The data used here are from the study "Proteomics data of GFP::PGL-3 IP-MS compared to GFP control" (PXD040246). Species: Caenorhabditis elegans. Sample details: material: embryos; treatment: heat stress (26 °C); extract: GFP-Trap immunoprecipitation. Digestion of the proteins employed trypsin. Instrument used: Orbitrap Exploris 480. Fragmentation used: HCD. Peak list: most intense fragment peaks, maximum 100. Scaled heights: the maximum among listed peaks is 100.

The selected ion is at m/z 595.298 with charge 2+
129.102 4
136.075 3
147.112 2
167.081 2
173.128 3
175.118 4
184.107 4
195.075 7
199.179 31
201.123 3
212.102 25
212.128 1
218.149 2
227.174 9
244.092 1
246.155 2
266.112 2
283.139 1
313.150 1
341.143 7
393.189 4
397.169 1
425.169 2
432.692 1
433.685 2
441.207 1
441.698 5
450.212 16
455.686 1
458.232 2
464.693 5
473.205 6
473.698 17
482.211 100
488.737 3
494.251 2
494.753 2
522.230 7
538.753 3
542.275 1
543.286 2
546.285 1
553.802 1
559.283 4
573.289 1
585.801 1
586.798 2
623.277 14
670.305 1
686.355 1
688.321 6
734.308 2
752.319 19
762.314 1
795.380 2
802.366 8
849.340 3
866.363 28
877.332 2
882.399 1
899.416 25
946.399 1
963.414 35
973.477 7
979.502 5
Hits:
* LLPNETEM[Oxidation]AR (prob. 99%)
Chemical formula: C49H84N14O18S | Monoisotopic mass: 1188.5809 Da | Matched intensity: 82% | Cleavages seen: 9 of 9 | Observed mass: 1188.581 Da
Fragment matches: 175.118 [y1], 246.155 [y2], 393.189 [y3], 522.230 [y4], 623.277 [y5], 752.319 [y6], 866.363 [y7], 433.685 [y7++], 963.414 [y8], 482.211 [y8++], 538.753 [y9++], 227.174 [b2], 458.232 [y4-CH4SO], 559.283 [y5-CH4SO], 688.321 [y6-CH4SO], 734.308 [y6-H2O], 802.366 [y7-CH4SO], 849.340 [y7-NH3], 425.169 [y7-NH3++], 899.416 [y8-CH4SO], 450.212 [y8-CH4SO++], 473.205 [y8-H2O++], 473.698 [y8-NH3++], 199.179 [a2], 184.107 [PN-CO internal], 212.102 [PN internal], 244.092 [NE internal], 341.143 [PNE internal]